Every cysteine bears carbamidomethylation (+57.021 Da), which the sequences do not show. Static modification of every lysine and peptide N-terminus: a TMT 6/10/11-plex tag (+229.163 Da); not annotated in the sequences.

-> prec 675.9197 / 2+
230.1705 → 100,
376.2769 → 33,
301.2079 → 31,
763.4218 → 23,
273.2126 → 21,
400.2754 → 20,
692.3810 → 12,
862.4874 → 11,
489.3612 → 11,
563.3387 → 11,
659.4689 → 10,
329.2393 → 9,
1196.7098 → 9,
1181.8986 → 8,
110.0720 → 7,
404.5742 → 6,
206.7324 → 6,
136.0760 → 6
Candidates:
- AVYEAVLK - firm, 99%
Chemical formula: C58[13C]8H109N11[15N]2O16
Explained intensity: 86%
Bonds covered: 7 of 7
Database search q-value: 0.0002
Taxon: Danio rerio
Neutral mass: 1349.825 Da
Assignments: 136.0760 = imm. Y; 230.1705 = intact tag; 273.2126 = a1; 301.2079 = b1; 376.2769 = y1; 400.2754 = b2; 489.3612 = y2; 563.3387 = b3; 659.4689 = y4; 692.3810 = b4; 763.4218 = b5; 862.4874 = b6

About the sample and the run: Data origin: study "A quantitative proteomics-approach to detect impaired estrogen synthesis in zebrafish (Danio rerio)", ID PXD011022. Origin (species): Danio rerio. Protein digestion was performed with trypsin. For these measurements the instrument was Q Exactive.